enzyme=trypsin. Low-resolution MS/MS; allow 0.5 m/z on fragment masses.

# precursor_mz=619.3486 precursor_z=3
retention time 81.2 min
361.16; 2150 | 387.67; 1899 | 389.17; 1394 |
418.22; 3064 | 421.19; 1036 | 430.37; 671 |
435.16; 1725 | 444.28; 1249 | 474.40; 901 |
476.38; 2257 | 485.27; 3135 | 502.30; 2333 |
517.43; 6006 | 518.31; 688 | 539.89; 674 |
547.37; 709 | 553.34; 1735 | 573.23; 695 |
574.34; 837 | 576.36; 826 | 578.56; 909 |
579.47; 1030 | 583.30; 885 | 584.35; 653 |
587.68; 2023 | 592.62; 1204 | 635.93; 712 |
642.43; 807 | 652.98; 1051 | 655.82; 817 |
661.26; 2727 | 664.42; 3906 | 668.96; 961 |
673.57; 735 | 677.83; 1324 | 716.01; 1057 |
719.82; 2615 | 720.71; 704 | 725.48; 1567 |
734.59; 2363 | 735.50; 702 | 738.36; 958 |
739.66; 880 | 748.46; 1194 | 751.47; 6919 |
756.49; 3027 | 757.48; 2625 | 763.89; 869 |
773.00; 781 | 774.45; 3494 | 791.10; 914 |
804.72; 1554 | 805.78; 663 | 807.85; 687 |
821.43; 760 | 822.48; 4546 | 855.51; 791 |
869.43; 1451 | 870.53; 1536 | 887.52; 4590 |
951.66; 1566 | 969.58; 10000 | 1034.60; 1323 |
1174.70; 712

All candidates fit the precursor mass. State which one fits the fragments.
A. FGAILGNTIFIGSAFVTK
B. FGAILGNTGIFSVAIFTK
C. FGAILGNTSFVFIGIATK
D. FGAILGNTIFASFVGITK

Answer: D (FGAILGNTIFASFVGITK). A count of matched b and y ions gives 13 for A, 9 for B, 8 for C and 18 for D.

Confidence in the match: firm
What each peak is:
361.16 y3 or a4
389.17 b4
418.22 y4
444.28 b9^2+
485.27 y9^2+
502.30 b5
517.43 y5
518.31 y5 iso1
553.34 b11^2+
592.62 y11^2+
664.42 y6
673.57 b7
677.83 y13^2+
719.82 b14^2+
734.59 y14^2+
739.66 b15-H2O^2+
748.46 b15^2+
751.47 y7
756.49 b8-H2O
774.45 b8
791.10 y15^2+
822.48 y8
887.52 b9
969.58 y9
1034.60 b10
1174.70 b12-H2O